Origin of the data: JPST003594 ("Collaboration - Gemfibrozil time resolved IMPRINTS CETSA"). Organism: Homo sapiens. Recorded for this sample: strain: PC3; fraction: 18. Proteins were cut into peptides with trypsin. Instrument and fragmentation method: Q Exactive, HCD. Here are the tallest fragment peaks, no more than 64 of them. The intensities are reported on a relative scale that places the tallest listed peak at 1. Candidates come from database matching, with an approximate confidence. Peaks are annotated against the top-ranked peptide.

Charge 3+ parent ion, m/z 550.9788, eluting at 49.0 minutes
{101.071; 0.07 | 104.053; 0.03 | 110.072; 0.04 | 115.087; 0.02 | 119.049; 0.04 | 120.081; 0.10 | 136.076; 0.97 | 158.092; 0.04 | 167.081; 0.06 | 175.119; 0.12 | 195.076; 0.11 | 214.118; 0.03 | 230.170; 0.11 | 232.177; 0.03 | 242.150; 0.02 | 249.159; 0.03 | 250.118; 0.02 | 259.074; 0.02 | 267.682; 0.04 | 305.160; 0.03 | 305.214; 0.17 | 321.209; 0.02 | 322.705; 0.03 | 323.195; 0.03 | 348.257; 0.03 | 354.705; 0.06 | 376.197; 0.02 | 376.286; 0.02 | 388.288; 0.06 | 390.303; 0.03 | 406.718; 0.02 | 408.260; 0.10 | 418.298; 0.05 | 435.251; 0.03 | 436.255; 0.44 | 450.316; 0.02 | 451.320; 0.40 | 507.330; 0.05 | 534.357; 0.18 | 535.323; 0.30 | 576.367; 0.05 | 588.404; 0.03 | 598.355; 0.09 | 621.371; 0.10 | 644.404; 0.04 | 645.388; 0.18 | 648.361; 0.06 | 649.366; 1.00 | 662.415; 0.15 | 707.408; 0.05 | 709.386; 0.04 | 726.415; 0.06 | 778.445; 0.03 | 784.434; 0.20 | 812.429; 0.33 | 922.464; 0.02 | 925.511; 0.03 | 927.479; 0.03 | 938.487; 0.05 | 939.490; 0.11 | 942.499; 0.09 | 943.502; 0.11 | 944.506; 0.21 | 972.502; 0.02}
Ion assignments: 649.366 = b3; 136.076 = imm Y; 436.255 = b1; 451.320 = y1; 812.429 = b4; 535.323 = b2; 784.434 = a4; 534.357 = y2-CH4SO; 305.214 = tag ion; 662.415 = y3-CH4SO; 621.371 = a3; 408.260 = a1; 598.355 = y2; 101.071 = imm Q; 726.415 = y3; 507.330 = a2; 709.386 = y3-NH3; 104.053 = imm M; 214.118 = internal VN; 925.511 = b5; 242.150 = internal IQ
Rank 1: (+304.21)-MVNYIQM(+15.99)K(+304.21)
Assignment confidence: firm
Modified residues: a TMTpro tag on the N-terminus, oxidation on M7 and a TMTpro tag on K8
Chemical formula: C61[13C]14H125N13[15N]4O19S2
Theoretical neutral mass: 1649.9130 Da
Precursor error: +0.9 ppm
Explained intensity: 67%
Backbone bonds with an ion: 7 of 7
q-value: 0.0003
Source protein: Twinfilin-2 (TWF2, Q6IBS0)